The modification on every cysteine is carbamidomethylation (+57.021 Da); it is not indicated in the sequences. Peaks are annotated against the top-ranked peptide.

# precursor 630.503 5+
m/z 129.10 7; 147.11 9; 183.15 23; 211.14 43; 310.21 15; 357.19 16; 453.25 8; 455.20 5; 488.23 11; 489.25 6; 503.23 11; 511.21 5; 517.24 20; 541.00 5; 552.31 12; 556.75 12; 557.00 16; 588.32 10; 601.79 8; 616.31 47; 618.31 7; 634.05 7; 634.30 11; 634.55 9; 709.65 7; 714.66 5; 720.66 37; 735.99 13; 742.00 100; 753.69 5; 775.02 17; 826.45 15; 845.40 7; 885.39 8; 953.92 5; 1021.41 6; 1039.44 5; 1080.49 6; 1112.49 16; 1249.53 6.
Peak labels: nothing assigned
Proposed peptide: none found
Measured neutral mass: 3147.479 Da

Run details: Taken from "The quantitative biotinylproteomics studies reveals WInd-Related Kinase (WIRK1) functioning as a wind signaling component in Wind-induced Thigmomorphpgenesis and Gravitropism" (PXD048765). Material from Arabidopsis thaliana was analysed. Aerial tissue urea extraction, streptavidin enrichment of biotinylproteins, SDS-PAGE in-gel trypsin digestion, streptavidin enrichment of biotinylpeptides, C18 nanoLC, Orbitrap Fusion Lumos, HCD, data-dependent acquisition. Sample details: material: aerial parts; treatment: wind 4 m/s for 5 min; genotype: MKK1-TurboID transgenic. The experiment used Orbitrap Fusion Lumos as its mass spectrometer.